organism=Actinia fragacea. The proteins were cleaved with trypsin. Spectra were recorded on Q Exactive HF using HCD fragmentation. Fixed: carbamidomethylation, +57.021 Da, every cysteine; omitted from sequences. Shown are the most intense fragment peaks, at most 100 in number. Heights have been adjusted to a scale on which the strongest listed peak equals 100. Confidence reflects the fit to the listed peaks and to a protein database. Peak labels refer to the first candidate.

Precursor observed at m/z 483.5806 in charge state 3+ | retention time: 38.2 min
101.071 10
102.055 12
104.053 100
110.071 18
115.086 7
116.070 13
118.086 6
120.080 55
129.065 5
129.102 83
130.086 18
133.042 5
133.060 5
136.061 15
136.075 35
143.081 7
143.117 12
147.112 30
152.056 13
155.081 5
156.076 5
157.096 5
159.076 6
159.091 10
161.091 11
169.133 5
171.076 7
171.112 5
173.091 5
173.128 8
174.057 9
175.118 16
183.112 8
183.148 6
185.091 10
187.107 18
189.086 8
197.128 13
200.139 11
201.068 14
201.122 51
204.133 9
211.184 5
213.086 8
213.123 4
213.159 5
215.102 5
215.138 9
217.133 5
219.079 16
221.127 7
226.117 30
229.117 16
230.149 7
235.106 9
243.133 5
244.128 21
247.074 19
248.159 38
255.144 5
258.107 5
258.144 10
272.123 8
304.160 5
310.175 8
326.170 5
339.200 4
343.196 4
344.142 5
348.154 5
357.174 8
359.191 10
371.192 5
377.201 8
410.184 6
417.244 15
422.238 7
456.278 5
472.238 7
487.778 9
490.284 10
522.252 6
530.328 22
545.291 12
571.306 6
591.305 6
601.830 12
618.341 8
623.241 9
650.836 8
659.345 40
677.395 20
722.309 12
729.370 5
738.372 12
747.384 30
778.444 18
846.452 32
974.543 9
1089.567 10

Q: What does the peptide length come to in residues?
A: A total of 12 residues.

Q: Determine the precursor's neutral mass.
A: Applying (m/z − 1.00728) × 3 yields 1447.720 Da.

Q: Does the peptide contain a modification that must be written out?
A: The answer is no.

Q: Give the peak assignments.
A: y1 +K (147.112) | y2 +T (248.159) | y3 +E (377.201) | y4 +L (490.284) | y5 +Q (618.341) | y6 +E (747.384) | y7 +V (846.452) | y8 +K (974.543) | y8(2+) (487.778) | y9 +D (1089.567) | y9(2+) (545.291) | y10(2+) +L (601.830) | y11(2+) +D (659.345) | b2 +MD (247.074) | y1-H2O (129.102) | y1-NH3 (130.086) | y2-H2O (230.149) | y2-NH3(2+) (116.070) | y3-H2O (359.191) | y6-H2O (729.370) | y11-NH3(2+) (650.836) | a2 (219.079) | int. DKV (343.196) | int. DLD (344.142) | int. VEQ (357.174) | int. EQL (371.192) | int. LDKV (456.278) | int. DLDK (472.238) | immonium Q (101.071) | immonium E (102.055) | immonium M (104.053)

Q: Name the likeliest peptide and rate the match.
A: MDLDKVEQLETK
Chance of being right: 0.99
Other contenders: -

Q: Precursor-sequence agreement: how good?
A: Compared with the calculated m/z (483.5816), the error amounts to -2.0 ppm.

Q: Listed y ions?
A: y1, y2, y3, y4, y5, y6, y7, y8, y9, y10 and y11.